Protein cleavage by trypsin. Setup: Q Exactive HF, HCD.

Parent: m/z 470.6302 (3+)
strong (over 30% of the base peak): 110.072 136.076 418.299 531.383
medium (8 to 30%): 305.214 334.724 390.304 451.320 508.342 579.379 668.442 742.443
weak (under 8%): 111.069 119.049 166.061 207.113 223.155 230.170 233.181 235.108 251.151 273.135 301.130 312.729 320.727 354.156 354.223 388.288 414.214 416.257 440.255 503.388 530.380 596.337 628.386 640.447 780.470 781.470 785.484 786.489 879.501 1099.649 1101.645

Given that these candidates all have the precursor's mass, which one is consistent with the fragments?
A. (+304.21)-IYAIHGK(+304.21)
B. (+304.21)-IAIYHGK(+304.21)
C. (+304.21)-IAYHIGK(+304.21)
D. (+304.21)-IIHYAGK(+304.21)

Candidate D. b and y ions matched in the spectrum: 3 for A, 3 for B, 3 for C and 11 for D.

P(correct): 99%
Fragment matches:
imm(H)	110.07
imm(Y)	136.08
int YA-CO	207.11
int IH-CO	223.16
int YA	235.11
int IH	251.15
int HY-CO	273.14
int HY	301.13
intact tag	305.21
b_3++	334.72
a_1+	390.30
int IHY	414.21
b_4++	416.26
b_1+	418.30
y_5++	440.26
y_1+	451.32
a_2+	503.39
y_2+	508.34
b_2+	531.38
y_3+	579.38
a_3+	640.45
b_3+	668.44
y_4+	742.44
y_5+	879.50